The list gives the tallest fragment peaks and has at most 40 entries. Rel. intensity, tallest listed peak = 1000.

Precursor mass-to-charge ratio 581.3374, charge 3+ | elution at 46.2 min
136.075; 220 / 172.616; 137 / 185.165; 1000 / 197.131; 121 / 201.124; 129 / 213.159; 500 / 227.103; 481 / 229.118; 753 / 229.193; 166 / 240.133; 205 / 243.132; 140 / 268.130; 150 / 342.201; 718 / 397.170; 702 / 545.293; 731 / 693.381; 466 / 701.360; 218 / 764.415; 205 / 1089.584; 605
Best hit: VLVELVPEVAPNHVAR
Confidence in the match: 90%
Other contenders: n/a
Modified residues: none
Elemental formula: C79H132N22O22
Calculated mass: 1740.9887 Da
Matched intensity: 75%
Cleavages seen: 4 of 15
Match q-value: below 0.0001
Source protein: peptidylprolyl isomerase (CCNA_01654, A0A0H3C747)
Protein positions: 53-68
Observed mass: 1740.990 Da
Ions assigned: y6 = 693.381; y7 = 764.415; y10 = 1089.584; y10^2 = 545.293; b2 = 213.159; a2 = 185.165; internal VE-28 = 201.124; internal PE = 227.103; internal VE = 229.118; internal EL = 243.132; internal LVE = 342.201

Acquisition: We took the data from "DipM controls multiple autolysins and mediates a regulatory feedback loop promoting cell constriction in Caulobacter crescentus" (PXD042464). The sample comes from Caulobacter vibrioides. Experimental condition: strain: NA1000 derivative; material: cells; extract: anti-FLAG co-immunoprecipitation after formaldehyde crosslinking. The protease here was trypsin. Instrument: Q Exactive Plus, HCD.